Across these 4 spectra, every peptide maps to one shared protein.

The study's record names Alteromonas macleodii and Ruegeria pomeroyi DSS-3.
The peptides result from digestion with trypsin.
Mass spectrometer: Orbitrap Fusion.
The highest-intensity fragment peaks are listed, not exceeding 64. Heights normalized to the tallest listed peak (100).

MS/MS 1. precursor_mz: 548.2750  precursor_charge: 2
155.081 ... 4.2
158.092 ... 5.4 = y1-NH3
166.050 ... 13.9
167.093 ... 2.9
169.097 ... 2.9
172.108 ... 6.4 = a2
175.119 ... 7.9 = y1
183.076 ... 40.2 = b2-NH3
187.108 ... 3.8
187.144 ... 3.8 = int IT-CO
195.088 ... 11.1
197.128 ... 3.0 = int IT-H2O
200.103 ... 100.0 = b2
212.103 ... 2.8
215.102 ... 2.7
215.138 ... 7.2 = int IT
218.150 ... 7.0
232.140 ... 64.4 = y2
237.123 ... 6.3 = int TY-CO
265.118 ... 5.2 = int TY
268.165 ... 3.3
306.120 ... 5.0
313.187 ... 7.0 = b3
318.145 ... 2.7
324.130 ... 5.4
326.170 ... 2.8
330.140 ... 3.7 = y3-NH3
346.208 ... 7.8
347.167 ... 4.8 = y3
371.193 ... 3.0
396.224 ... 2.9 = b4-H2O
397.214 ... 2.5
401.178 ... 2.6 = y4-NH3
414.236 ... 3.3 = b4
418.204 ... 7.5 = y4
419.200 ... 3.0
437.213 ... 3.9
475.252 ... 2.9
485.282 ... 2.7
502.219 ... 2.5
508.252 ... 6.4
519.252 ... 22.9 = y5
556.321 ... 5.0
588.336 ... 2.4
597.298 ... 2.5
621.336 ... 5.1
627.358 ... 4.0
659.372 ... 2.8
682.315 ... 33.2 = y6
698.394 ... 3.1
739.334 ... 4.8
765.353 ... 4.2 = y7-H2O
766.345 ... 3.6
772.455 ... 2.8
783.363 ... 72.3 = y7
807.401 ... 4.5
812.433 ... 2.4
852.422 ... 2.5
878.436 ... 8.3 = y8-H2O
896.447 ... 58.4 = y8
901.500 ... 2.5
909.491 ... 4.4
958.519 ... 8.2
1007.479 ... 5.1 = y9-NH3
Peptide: AQITYTADGR, probability 99%

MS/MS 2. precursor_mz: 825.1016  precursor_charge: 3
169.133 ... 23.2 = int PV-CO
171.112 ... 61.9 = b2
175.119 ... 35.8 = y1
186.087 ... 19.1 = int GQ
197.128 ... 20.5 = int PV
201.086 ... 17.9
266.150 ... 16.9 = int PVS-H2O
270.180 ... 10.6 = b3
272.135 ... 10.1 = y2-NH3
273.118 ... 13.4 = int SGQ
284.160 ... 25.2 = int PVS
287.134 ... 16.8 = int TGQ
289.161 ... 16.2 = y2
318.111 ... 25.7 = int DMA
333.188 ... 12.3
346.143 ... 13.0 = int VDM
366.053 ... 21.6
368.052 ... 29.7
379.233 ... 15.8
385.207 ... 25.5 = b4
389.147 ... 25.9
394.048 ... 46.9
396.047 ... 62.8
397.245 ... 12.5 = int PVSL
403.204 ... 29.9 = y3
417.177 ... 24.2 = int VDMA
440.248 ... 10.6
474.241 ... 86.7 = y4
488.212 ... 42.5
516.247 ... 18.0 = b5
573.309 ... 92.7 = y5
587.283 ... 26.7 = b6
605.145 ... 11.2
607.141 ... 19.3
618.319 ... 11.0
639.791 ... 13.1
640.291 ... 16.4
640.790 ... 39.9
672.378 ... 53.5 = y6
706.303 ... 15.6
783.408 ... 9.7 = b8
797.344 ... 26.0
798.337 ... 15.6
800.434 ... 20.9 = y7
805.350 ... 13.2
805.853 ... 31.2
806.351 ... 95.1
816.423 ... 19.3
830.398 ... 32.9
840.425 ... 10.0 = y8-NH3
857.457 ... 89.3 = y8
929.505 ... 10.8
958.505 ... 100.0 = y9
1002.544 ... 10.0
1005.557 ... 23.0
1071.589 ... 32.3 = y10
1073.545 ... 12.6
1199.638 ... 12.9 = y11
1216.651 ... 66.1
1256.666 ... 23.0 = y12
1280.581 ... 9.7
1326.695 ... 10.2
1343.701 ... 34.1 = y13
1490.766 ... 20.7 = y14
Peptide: AVVDMAPVSLFSGQLTGQVVANNR, probability 99%

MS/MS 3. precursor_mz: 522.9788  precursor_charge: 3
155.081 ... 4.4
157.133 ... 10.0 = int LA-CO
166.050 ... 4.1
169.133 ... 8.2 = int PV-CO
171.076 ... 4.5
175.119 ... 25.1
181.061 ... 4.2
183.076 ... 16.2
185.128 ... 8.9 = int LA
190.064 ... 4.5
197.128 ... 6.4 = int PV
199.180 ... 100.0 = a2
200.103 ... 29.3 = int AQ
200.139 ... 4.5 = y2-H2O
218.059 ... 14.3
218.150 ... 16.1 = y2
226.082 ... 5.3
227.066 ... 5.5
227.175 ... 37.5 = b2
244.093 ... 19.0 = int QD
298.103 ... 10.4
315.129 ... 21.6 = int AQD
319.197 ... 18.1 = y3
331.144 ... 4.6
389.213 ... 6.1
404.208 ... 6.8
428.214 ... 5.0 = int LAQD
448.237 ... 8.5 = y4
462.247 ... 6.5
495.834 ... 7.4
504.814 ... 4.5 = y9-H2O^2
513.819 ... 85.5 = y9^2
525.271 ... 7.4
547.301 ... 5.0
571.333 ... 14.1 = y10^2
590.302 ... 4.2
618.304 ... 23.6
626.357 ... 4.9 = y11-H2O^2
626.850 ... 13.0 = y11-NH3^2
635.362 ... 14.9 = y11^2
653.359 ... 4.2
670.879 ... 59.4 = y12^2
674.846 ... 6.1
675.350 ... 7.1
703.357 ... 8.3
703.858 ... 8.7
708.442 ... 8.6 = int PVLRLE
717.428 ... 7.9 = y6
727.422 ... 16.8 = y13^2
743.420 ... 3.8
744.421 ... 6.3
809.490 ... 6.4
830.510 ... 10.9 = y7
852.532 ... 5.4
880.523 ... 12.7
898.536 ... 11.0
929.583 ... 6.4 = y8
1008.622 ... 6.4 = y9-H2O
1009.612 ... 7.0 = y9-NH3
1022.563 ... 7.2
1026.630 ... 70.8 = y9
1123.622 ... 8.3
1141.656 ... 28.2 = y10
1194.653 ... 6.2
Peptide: ILAQDPVLRLETAK, probability 99%

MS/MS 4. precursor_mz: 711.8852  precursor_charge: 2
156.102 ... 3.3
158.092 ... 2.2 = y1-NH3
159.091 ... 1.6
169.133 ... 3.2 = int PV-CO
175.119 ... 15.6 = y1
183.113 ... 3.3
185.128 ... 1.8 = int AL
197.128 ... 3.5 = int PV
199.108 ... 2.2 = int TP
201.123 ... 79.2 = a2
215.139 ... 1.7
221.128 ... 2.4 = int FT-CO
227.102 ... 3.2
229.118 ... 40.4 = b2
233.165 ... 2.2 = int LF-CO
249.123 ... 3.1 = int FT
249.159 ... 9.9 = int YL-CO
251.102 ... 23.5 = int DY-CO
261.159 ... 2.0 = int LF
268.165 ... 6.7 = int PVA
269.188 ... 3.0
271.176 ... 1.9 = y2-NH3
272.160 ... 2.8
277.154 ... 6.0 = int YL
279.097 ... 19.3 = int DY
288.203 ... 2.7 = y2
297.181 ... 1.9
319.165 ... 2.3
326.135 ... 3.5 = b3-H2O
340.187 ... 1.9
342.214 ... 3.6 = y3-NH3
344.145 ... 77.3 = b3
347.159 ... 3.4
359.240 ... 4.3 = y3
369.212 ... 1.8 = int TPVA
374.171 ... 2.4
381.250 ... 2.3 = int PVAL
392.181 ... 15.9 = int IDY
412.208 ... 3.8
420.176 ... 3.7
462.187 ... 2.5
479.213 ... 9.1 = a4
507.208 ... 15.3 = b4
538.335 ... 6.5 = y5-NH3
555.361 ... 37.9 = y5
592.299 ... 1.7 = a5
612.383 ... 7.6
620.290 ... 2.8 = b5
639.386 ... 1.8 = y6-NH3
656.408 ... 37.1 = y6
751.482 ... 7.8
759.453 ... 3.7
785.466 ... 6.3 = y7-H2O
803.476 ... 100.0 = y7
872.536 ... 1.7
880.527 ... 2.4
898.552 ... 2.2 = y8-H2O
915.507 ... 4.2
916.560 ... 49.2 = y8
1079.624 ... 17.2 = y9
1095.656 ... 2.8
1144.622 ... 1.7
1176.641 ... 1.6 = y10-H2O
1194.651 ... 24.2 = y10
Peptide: DIDYLFTPVALR, probability 99%

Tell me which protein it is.
AsmA family protein (SPO0945, Q5LUV7, Ruegeria pomeroyi).

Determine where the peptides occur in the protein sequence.
ILAQDPVLRLETAK (105-118), AQITYTADGR (280-289), AVVDMAPVSLFSGQLTGQVVANNR (394-417), DIDYLFTPVALR (544-555).

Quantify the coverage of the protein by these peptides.
The protein has 645 residues and they cover 60 of them (9%).